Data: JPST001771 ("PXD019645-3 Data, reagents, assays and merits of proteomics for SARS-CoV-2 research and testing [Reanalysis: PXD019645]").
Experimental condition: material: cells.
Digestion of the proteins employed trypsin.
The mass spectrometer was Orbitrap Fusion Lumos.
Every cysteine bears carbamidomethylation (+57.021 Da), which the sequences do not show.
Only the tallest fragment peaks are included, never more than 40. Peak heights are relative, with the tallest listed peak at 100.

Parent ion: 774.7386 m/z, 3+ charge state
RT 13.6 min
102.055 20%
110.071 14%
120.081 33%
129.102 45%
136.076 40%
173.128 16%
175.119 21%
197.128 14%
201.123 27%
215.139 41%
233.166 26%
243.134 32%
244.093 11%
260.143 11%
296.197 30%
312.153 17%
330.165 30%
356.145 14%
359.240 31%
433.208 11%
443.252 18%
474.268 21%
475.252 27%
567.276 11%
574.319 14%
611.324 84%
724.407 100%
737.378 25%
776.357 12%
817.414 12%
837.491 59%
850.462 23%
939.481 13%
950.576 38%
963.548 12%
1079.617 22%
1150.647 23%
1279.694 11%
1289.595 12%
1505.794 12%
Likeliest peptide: LSIMKDEPEEAELILHDALR
Confidence: firm, 99%
Chemical formula: C101H168N26O34S; Error: +0.1 ppm; Bonds covered: 13 of 19; Observed mass: 2321.194 Da
Fragment annotation:
102.055  E immonium
110.071  H immonium
173.128  a2
175.119  y1
201.123  b2
260.143  internal-MK
296.197  b3-H2O
356.145  internal-EPE
359.240  y3
474.268  y4
611.324  y5
724.407  y6
817.414  b7
837.491  y7
939.481  y16 2+
950.576  y8
1079.617  y9
1150.647  y10
1279.694  y11
1505.794  y13
Probably mixed in: ELVNEIIYVAQEK, 2+, precursor 774.42. Ions: b2 243.134, y4 475.252, y5 574.319, y6 737.378, y7 850.462, y8 963.548